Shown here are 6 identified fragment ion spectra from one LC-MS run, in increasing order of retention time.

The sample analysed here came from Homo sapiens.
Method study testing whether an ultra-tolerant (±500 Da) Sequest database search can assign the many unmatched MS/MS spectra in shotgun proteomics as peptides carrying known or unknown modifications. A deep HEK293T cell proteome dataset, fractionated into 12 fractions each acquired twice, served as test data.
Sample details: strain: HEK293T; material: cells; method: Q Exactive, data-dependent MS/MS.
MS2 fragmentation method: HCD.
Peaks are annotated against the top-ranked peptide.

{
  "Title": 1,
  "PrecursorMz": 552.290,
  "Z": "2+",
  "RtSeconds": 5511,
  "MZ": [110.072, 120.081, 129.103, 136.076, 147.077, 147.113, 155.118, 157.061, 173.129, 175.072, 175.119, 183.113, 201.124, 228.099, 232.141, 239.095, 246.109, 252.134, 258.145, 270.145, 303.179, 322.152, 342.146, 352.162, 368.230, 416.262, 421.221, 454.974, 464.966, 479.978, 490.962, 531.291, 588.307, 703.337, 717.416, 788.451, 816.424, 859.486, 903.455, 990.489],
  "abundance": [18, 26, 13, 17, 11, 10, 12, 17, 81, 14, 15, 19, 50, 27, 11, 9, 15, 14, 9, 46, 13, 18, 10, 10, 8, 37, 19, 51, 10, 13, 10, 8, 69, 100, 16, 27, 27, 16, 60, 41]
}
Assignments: 703.337: y7 | 173.129: a2 | 588.307: y6 | 903.455: y9 | 201.124: b2 | 270.145: b3-H2O | 990.489: y10 | 416.262: y4 | 816.424: y8 | 183.113: b2-H2O | 157.061: int(SS-H2O) | 175.119: y1 | 175.072: int(SS) | 303.179: y3 | 232.141: y2 | 147.077: int(SS-CO) | 531.291: y5
Sequences that fit:
  LSSLDGDLAGR | almost certain

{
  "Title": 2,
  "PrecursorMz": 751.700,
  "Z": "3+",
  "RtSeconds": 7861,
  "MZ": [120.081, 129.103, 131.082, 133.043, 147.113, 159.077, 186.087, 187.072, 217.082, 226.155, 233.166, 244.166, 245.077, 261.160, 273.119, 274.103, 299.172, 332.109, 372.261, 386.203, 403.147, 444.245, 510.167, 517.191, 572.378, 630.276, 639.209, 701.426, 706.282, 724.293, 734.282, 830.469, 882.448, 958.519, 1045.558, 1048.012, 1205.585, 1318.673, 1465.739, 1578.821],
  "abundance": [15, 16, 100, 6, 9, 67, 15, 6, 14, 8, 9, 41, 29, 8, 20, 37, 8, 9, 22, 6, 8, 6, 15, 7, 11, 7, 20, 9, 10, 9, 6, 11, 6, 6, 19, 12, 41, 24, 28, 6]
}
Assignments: 131.082: a2 | 159.077: b2 | 244.166: y2 | 1205.585: y10 | 274.103: b3 | 245.077: int(DE) | 1465.739: y12 | 1318.673: y11 | 372.261: y3 | 273.119: int(SGQ) | 1045.558: y9 | 129.103: y1-H2O | 120.081: imm F | 186.087: int(GQ) | 217.082: int(ES) | 1048.012: y18^2 | 830.469: y7 | 572.378: y5 | 233.166: int(IF-CO) | 147.113: y1 | 332.109: int(DES) | 701.426: y6 | 226.155: y2-H2O | 299.172: int(GQI) | 261.160: int(IF) | 403.147: b4 | 187.072: int(AD) | 882.448: y15^2 | 958.519: y8 | 133.043: imm C(cam) | 386.203: int(SGQI) | 1578.821: y13
Sequences that fit:
  SADESGQIFIC[Carbamidomethyl]SQEESIKPK | almost certain

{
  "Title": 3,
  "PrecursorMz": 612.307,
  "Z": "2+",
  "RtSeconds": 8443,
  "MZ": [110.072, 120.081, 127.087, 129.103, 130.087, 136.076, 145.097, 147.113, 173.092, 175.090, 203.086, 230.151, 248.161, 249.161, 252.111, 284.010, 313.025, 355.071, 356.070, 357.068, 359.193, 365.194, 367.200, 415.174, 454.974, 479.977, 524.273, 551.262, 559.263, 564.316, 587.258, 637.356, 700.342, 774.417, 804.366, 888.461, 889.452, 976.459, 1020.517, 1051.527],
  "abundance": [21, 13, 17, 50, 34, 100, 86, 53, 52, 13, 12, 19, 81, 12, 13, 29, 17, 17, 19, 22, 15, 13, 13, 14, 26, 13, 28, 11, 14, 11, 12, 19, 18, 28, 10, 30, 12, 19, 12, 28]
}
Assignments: 136.076: imm Y | 145.097: a2 | 248.161: y2 | 147.113: y1 | 173.092: b2 | 129.103: y1-H2O | 130.087: y1-NH3 | 888.461: y7 | 524.273: y4 | 774.417: y6 | 1051.527: y8 | 110.072: imm H | 637.356: y5 | 976.459: b8 | 230.151: y2-H2O | 700.342: b6 | 359.193: y3-H2O | 559.263: a5 | 415.174: int(YNH) | 365.194: int(NHL) | 120.081: imm F | 252.111: int(NH) | 587.258: b5
Sequences that fit:
  TAYNHLFETK | almost certain

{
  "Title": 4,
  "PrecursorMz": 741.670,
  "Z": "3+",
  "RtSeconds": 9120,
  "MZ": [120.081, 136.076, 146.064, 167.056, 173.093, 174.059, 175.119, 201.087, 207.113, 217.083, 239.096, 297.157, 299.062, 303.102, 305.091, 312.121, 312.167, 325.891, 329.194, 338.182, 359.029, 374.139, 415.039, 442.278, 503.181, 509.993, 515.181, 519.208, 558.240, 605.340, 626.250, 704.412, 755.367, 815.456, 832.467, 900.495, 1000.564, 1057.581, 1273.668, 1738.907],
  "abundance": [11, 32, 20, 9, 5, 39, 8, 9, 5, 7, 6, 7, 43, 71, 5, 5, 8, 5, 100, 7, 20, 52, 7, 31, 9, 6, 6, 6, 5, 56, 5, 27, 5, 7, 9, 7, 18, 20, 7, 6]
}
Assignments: 329.194: y3 | 303.102: b2 | 605.340: y5 | 374.139: b3 | 174.059: b1 | 136.076: imm Y | 442.278: y4 | 704.412: y6 | 146.064: a1 | 1057.581: y10 | 1000.564: y9 | 201.087: int(EA) | 832.467: y7 | 503.181: b4 | 175.119: y1 | 312.167: y3-NH3 | 297.157: int(PAQ) | 217.083: int(ES) | 1273.668: y12 | 173.093: int(EA-CO)
Sequences that fit:
  [Acetyl]-MEAESGDTSSEGPAQVYLPGR | almost certain

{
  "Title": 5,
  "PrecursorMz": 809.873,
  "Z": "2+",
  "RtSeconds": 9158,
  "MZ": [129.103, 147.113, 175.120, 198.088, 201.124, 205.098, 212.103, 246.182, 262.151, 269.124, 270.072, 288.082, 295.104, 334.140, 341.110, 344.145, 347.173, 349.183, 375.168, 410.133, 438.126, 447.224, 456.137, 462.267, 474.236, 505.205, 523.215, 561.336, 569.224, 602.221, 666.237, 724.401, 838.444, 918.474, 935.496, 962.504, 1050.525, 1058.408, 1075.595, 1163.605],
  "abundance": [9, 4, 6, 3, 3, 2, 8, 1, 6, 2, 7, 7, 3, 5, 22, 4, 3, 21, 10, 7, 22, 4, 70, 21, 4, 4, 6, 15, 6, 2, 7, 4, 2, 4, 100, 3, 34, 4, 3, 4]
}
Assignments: 935.496: y8 | 456.137: b5 | 1050.525: y9 | 438.126: b5-H2O | 341.110: b4 | 462.267: y4 | 349.183: y3 | 561.336: y5 | 375.168: int(PNY) | 212.103: int(PN) | 288.082: int(GDD) | 666.237: b7-H2O | 175.120: y1 | 569.224: b6 | 262.151: y2 | 724.401: y6 | 1058.408: b10 | 474.236: int(PNYV) | 344.145: int(DDL) | 918.474: y8-NH3 | 1163.605: y10 | 198.088: a3 | 201.124: int(LS) | 838.444: y7
Sequences that fit:
  [Gln->pyro-Glu]-QGGDDLDPNYVLSSR | almost certain

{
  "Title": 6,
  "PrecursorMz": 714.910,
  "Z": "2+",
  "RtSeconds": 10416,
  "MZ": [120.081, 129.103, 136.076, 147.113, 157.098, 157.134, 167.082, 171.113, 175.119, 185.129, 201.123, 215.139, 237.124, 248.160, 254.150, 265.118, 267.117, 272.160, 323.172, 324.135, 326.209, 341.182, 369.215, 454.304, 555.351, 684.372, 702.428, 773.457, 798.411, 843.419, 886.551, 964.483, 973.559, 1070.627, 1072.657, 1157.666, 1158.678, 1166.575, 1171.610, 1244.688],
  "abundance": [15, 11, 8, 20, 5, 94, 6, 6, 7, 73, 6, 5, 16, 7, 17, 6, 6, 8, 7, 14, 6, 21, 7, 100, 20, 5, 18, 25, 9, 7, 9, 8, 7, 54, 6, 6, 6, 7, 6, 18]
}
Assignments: 454.304: y4 | 157.134: a2 | 185.129: b2 | 1070.627: y10 | 773.457: y7 | 341.182: b4-H2O | 147.113: y1 | 555.351: y5 | 702.428: y6 | 1244.688: y12 | 254.150: b3-H2O | 120.081: imm F | 129.103: y1-H2O | 886.551: y8 | 272.160: b3 | 369.215: int(PSLA) | 1158.678: y11 iso1 | 1157.666: y11 | 201.123: int(LS)
Sequences that fit:
  ALSSPSLAFTPPIK | almost certain